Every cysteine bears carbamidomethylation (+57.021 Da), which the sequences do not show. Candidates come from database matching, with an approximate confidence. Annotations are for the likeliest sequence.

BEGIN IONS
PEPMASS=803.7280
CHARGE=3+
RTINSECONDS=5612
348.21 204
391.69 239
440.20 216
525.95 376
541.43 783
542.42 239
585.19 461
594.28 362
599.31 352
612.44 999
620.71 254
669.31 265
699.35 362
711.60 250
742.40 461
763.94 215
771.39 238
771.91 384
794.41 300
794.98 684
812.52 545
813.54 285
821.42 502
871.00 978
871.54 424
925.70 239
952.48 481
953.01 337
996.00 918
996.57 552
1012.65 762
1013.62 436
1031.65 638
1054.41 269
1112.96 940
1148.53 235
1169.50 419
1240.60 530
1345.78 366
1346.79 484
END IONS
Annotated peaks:
- 391.69: y7^2
- 440.20: y8^2 +P
- 525.95: y10^2 +GN
- 599.31: y11^2 +F
- 699.35: y13^2 +SL
- 763.94: y14^2 +E
- 821.42: y15^2 +D
- 871.00: y16^2 +V
- 952.48: y17^2 +Y
- 996.00: y18^2 +S
- 1031.65: y19^2 +A
- 1112.96: y20^2 +Y
- 742.40: y20^3
- 1148.53: y21^2 +A
- 348.21: b3 +IAY
- 669.31: b6 +ASY
- 1012.65: b9 +VDE
- 1054.41: b20^2
- 1013.62: b9+i
Sequence: IAYASYVDESLFGNPHATAVQR (0.99)
Molecular formula: C108H161N29O34
Theoretical neutral mass: 2408.1761 Da
Explained intensity: 49%
Backbone bonds with an ion: 14 of 21
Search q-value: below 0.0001
From protein: Trichohyalin-plectin-homology domain-containing protein (AB1Y20_000225, A0AB34K8E8)
Organism: Prymnesium parvum
Order taken from the database: S10-L11, G13-N14, H16-V20, Q21-R22

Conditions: Sample source (organism): Prymnesium parvum. Recorded for this sample: strain: 12B1; material: lyophilized cell pellet; extract: tryptic peptides (urea/SDS lysate). Cleaved with trypsin. Spectra from Orbitrap Fusion, fragmentation method CID. Expect fragment mass errors of up to 0.5 m/z.